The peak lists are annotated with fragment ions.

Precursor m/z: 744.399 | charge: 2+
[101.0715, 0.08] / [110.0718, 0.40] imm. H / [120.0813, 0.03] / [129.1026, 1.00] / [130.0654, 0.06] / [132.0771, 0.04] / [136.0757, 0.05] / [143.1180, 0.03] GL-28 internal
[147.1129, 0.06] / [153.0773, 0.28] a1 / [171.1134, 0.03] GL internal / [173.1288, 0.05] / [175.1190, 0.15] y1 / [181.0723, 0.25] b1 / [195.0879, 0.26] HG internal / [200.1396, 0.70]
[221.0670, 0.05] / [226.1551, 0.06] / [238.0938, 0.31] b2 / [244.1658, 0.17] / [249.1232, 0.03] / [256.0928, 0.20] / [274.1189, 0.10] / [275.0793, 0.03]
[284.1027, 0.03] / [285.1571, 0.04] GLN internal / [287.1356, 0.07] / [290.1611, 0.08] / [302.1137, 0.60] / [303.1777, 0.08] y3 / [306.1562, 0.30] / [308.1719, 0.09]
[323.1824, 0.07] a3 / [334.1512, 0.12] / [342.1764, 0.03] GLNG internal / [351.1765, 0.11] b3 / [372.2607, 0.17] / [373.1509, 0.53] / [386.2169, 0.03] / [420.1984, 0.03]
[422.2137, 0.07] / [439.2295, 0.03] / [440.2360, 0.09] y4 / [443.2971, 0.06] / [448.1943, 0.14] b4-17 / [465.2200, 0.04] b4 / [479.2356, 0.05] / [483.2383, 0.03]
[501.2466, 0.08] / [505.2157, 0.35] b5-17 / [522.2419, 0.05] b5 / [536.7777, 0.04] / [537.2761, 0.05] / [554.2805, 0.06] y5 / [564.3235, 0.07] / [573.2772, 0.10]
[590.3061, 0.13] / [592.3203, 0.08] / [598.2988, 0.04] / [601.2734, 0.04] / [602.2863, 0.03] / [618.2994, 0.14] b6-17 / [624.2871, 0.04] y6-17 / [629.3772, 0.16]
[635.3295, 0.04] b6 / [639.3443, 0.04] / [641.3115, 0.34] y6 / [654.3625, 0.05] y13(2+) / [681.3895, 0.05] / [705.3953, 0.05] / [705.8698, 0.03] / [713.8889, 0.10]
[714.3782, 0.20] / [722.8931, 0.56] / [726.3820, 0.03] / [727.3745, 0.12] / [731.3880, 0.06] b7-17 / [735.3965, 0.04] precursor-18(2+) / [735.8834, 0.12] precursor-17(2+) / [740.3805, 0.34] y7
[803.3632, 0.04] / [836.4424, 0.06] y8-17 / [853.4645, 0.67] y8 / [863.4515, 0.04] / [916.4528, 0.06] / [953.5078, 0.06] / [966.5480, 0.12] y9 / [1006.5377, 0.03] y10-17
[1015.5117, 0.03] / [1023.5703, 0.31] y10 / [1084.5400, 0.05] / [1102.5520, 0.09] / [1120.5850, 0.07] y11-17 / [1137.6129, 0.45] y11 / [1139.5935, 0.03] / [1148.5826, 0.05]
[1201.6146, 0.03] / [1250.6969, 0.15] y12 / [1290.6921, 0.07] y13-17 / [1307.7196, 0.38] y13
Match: (carb)-HGLNGILVSNHGAR
Certainty: 0.90
Source protein: 2-Hydroxyacid oxidase 1 (HAO1, Q9UJM8); Protein positions: 250-263; Observed mass: 1486.783 Da

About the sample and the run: The sample derives from Homo sapiens. Conditions of this sample: material: liver tissue; method: LC-MS/MS, Q Exactive HF. Protease for the digest: trypsin. MS2 fragmentation method: HCD.